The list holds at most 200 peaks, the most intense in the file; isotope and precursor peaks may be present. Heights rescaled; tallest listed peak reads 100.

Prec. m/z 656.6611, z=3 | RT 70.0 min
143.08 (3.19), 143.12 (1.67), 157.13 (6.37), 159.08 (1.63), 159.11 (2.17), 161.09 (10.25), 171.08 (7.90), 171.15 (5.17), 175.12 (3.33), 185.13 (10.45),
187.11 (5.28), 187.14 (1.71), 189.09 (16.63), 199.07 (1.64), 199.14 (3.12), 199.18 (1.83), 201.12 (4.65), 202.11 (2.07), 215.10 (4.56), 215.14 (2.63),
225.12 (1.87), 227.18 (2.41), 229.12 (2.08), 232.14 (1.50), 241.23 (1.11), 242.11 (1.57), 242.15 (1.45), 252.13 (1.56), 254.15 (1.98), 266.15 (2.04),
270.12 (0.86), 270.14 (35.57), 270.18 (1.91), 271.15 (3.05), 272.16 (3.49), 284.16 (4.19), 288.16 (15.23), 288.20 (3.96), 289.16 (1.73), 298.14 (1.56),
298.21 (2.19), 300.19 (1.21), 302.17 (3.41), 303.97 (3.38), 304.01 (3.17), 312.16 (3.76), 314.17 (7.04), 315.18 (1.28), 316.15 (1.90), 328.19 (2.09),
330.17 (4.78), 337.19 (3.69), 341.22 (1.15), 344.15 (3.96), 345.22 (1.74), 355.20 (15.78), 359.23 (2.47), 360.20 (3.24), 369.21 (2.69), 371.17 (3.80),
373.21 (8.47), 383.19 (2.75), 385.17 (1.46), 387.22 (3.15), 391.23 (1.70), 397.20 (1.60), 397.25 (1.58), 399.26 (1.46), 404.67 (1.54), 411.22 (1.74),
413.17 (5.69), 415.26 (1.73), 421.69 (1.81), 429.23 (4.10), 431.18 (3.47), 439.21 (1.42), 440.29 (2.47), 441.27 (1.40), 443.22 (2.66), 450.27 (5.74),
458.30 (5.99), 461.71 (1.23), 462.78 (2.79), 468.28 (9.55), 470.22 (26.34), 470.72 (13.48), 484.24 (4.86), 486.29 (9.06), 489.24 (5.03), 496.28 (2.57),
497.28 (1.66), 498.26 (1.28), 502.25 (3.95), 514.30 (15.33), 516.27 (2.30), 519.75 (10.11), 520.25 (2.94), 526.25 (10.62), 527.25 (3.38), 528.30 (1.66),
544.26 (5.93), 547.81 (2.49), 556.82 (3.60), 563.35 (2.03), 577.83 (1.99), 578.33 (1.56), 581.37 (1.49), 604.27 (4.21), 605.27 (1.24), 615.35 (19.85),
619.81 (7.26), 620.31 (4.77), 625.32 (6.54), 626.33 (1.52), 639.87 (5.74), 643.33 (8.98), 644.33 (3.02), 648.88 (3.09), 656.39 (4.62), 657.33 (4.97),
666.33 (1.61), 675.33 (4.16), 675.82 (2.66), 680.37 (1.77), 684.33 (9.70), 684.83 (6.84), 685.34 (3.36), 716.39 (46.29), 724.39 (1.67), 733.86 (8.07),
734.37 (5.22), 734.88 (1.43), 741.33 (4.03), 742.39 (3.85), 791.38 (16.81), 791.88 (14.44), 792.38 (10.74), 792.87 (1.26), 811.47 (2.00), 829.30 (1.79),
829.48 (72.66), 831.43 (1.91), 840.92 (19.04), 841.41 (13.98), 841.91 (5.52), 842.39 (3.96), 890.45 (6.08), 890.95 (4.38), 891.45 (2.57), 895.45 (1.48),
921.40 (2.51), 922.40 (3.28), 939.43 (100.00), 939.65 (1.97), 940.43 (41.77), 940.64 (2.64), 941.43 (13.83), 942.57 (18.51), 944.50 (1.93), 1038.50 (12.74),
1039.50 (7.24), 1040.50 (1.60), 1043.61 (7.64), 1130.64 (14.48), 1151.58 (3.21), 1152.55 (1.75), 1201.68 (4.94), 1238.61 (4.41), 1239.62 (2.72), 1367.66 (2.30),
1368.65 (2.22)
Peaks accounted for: 175.12 -> y1; 232.14 -> y2; 360.20 -> y3; 489.24 -> y4; 604.27 -> y5; 741.33 -> y6; 371.17 -> y6^2; 842.39 -> y7; 421.69 -> y7^2; 939.43 -> y8; 470.22 -> y8^2; 1038.50 -> y9; 519.75 -> y9^2; 1151.58 -> y10; 1238.61 -> y11; 619.81 -> y11^2; 1367.66 -> y12; 684.33 -> y12^2; 733.86 -> y13^2; 791.38 -> y14^2; 840.92 -> y15^2; 890.45 -> y16^2; 189.09 -> b2; 288.16 -> b3; 387.22 -> b4; 502.25 -> b5; 921.40 -> y8-H2O; 922.40 -> y8-NH3; 461.71 -> y8-NH3^2; 675.33 -> y12-H2O^2; 171.08 -> b2-H2O; 270.14 -> b3-H2O; 369.21 -> b4-H2O; 484.24 -> b5-H2O; 161.09 -> a2; 359.23 -> a4; 159.11 -> int(SV-CO); 171.15 -> int(VV-CO); 187.11 -> int(SV); 199.14 -> int(VV); 201.12 -> int(SL); 215.10 -> int(VD); 229.12 -> int(VE); 298.14 -> int(VES-H2O); 300.19 -> int(SLV); 312.16 -> int(ESL-H2O); 314.17 -> int(VVD); 316.15 -> int(VES); 330.17 -> int(ESL); 344.15 -> int(DVE); 429.23 -> int(VESL); 431.18 -> int(DVES); 443.22 -> int(VDVE); 271.15 -> b3-H2O+i; 289.16 -> b3+i; 315.18 -> int(VVD)+i; 470.72 -> y8^2+i; 520.25 -> y9^2+i; 605.27 -> y5+i; 620.31 -> y11^2+i; 675.82 -> y12-H2O^2+i; 684.83 -> y12^2+i; 685.34 -> y12^2+2i; 734.37 -> y13^2+i; 791.88 -> y14^2+i; 792.38 -> y14^2+2i; 841.41 -> y15^2+i; 841.91 -> y15^2+2i; 890.95 -> y16^2+i; 891.45 -> y16^2+2i; 940.43 -> y8+i; 941.43 -> y8+2i; 1039.50 -> y9+i; 1040.50 -> y9+2i; 1239.62 -> y11+i
Ranked matches:
1. TSVVDVESLVPTHDEQGR | very strong
Molecular formula: C82H134N24O32; Precursor mass error: +1.0 ppm; Intensity explained: 56%; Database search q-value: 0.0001; Precursor neutral mass: 1966.961 Da

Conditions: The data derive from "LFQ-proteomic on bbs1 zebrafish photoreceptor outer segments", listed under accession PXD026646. This sample is of Danio rerio origin. Outer segments isolated from dissected retinae, sucrose gradient enrichment, iST kit digestion (trypsin), iRT spike-in; nanoLC C18 (M-Class) on Q Exactive HF-X, DDA top20 HCD, label-free quantification. Sample conditions: material: photoreceptor outer segments (retina); genotype: bbs1 knockout; time: adult, 5 months; extract: sucrose gradient enriched outer segments. The digestion used trypsin. Fragmented using HCD.